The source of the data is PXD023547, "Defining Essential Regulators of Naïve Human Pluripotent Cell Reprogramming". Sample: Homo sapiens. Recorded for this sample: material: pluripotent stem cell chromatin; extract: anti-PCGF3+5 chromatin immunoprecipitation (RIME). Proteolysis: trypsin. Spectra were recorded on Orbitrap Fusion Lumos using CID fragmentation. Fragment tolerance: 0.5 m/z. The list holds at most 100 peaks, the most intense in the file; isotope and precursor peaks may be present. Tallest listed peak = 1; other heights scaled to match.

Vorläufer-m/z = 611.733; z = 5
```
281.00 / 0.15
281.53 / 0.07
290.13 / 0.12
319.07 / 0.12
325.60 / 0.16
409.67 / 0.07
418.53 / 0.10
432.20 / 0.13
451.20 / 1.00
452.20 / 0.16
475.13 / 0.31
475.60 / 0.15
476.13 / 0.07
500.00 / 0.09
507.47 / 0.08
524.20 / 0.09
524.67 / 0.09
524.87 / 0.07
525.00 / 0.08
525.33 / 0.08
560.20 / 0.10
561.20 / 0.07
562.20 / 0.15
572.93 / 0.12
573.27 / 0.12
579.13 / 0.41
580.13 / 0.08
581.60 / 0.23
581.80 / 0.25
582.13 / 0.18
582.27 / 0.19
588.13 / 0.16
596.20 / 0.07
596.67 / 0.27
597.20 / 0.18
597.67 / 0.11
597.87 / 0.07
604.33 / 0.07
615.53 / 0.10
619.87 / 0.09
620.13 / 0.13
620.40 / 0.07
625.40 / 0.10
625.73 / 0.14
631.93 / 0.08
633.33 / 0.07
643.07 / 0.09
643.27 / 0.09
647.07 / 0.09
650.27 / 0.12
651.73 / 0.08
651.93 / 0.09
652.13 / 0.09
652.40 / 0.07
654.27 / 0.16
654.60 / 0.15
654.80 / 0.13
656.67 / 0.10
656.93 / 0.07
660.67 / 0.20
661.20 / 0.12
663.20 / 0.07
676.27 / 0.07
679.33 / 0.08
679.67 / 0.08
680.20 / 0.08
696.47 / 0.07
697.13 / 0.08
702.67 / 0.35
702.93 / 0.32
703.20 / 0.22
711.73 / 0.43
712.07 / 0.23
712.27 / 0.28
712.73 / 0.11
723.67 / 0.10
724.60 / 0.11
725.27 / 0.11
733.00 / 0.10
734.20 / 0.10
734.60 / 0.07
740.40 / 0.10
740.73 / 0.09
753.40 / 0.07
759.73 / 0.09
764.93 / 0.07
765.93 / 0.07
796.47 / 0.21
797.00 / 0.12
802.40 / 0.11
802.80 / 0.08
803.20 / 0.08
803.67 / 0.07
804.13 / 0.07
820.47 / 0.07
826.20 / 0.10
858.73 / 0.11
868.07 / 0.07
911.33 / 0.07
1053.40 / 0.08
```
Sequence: NGFIQSLK(tmtpro)DDPSQSANVLGEAQK(tmtpro), probability 99%
PTMs: a TMTpro tag on K8 and a TMTpro tag on K23 | Molecular formula: C120[13C]14H218N32[15N]4O44 | Monoisotopic mass: 3053.6279 Da | Bond coverage: 10 of 22 | Precursor neutral mass: 3053.629 Da | Order not shown by the fragments: N1-F3, S6-D9, P11-Q13, S14-N16, V17-E20
Ion assignments: 319.07 (b3) | 432.20 (b4) | 451.20 (y1) | 452.20 (y1 13C) | 524.87 (y7++) | 560.20 (b5) | 579.13 (y2) | 580.13 (y2 13C) | 650.27 (y3) | 654.60 (b9++) | 711.73 (b10++) | 868.07 (b13++)